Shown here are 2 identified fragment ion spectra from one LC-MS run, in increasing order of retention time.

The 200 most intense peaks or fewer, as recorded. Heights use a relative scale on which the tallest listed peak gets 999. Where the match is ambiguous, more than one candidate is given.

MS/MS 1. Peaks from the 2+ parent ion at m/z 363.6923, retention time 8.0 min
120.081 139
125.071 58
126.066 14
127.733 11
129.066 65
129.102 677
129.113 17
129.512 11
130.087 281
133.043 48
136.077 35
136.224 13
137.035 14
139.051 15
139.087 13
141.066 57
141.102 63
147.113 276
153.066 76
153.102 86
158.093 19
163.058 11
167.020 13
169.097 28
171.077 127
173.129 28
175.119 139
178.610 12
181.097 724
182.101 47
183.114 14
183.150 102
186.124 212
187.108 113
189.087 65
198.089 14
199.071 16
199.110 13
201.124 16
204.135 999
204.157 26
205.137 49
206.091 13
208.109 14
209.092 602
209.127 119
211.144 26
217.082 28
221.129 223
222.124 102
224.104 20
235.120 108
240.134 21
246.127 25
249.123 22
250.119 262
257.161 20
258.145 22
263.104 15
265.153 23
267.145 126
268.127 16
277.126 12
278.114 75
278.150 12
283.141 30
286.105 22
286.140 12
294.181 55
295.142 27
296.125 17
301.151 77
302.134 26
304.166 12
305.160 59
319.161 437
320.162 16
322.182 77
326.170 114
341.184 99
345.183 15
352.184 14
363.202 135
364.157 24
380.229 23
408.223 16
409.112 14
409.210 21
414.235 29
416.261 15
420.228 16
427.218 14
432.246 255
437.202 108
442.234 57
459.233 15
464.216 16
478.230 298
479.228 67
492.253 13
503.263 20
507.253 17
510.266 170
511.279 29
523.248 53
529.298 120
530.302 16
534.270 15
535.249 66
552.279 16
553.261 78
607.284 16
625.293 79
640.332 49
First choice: NT[Dehydrated]PIDGK [0.90]
Protein's organism: Homo sapiens
Annotated peaks:
  129.102 y1-H2O
  130.087 y1-NH3
  147.113 y1
  186.124 y2-H2O
  187.108 y2-NH3
  198.089 b2
  204.135 y2
  205.137 y2 isotope
  265.153 y5++
  267.145 a3
  278.114 b3-NH3
  286.140 IDG internal
  294.181 T[Dehydrated]PI internal
  295.142 b3
  301.151 y3-H2O
  302.134 y3-NH3
  319.161 y3
  320.162 y3 isotope
  326.170 PID internal
  380.229 a4
  408.223 b4
  409.210 T[Dehydrated]PID internal
  414.235 y4-H2O
  432.246 y4
  523.248 b5
  529.298 y5
  530.302 y5 isotope

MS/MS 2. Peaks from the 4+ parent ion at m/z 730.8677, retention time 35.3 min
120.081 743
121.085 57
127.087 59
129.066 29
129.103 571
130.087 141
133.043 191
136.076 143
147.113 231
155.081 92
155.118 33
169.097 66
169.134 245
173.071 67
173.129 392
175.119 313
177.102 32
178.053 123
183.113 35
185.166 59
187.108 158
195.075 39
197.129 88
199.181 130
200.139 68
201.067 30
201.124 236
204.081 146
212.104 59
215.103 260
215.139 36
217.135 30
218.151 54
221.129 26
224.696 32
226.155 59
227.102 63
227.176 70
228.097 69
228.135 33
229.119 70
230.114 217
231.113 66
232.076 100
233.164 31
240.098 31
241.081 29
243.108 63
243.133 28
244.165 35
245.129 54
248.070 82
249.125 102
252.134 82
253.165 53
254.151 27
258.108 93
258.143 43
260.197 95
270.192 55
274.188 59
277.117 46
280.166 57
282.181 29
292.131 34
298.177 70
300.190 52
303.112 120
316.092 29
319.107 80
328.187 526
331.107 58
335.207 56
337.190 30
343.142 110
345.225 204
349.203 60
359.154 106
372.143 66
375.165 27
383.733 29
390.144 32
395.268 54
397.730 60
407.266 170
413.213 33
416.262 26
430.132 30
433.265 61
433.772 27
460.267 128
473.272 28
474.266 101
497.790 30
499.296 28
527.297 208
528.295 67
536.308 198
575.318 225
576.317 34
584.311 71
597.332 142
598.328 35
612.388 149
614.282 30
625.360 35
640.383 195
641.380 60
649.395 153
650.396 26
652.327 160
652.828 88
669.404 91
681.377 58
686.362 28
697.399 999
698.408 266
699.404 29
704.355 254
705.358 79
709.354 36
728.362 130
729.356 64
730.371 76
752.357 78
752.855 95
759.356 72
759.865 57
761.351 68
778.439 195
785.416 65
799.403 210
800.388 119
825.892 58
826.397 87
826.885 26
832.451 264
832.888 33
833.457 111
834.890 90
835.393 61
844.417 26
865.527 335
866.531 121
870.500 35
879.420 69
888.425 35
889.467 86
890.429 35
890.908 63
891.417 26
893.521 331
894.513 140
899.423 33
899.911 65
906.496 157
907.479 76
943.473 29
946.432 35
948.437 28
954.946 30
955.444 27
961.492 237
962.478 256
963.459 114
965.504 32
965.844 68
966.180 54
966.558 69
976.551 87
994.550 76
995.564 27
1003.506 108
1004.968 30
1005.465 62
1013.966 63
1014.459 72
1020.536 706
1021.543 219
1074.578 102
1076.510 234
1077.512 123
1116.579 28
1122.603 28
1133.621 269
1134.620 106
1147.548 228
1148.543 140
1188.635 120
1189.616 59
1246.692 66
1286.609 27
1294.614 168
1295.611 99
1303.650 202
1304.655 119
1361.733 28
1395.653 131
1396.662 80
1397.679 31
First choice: KPGASVKVSC[Carbamidomethyl]KASGYTFTSYAMHWVR picked at isotope +2 [0.90]
Protein's organism: Homo sapiens
Annotated peaks:
  120.081 immonium F
  121.085 immonium F isotope
  133.043 immonium C(cam)
  136.076 immonium Y
  169.097 b4-NH3++
  175.119 y1
  221.129 b5++
  226.155 b2
  274.188 y2
  337.190 b4-NH3
  460.267 y3
  597.332 y4
  728.362 y5
  730.371 precursor++++
  799.403 y6
  879.420 y23+++
  962.478 y7
  1076.510 y18++
  1395.653 y25++

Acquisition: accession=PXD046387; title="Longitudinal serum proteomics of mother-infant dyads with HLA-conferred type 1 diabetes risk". Source organism: Homo sapiens. Digestion enzyme: trypsin. Mass spectrometer Q Exactive HF, fragmentation HCD.